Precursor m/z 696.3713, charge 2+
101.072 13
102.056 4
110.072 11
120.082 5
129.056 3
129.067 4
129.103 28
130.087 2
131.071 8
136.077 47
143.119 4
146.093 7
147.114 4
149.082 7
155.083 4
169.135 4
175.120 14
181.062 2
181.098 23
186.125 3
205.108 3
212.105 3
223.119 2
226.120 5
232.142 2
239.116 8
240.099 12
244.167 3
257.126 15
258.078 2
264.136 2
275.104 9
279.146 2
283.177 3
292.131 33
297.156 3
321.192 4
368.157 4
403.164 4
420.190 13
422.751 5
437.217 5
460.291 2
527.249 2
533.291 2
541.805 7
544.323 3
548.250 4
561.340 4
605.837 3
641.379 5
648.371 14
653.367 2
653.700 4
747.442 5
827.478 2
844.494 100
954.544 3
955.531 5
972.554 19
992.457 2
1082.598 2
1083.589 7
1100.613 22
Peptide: YQQQPVSTSVVR (0.99)
Modifications: none; Molecular formula: C60H98N18O20; Monoisotopic mass: 1390.7205 Da; Mass error: +5.4 ppm; Intensity explained: 64%; Backbone bonds with an ion: 8 of 11; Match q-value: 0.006; Source protein: AT-rich interactive domain-containing protein 2 (ARID2, Q68CP9); Observed mass: 1390.728 Da; Cleavage: one end was not made by the enzyme; Residues the ladder does not order: Y1-Q2, S9-V11
Ion assignments: imm Q at 101.07 | imm Y at 136.08 | y1 at 175.12 | internal QP at 226.12 | internal QQ at 257.13 | a2 at 264.14 | b2-NH3 at 275.10 | b2 at 292.13 | b3-NH3 at 403.16 | b3 at 420.19 | y8 2+ at 422.75 | y4 at 460.29 | y10-H2O 2+ at 541.81 | b4 at 548.25 | y5 at 561.34 | y11-H2O 2+ at 605.84 | y6 at 648.37 | y7 at 747.44 | y8 at 844.49 | y9-H2O at 954.54 | y9-NH3 at 955.53 | y9 at 972.55 | y10-H2O at 1082.60 | y10-NH3 at 1083.59 | y10 at 1100.61

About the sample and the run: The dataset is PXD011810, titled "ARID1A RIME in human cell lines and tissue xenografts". The sample is from Homo sapiens. Experimental condition: treatment: BRG1 immunoprecipitation; extract: chromatin-bound proteins (RIME); method: Q Exactive HF, data-dependent MS2, label-free. The digest was prepared with trypsin. Fragmentation | HCD.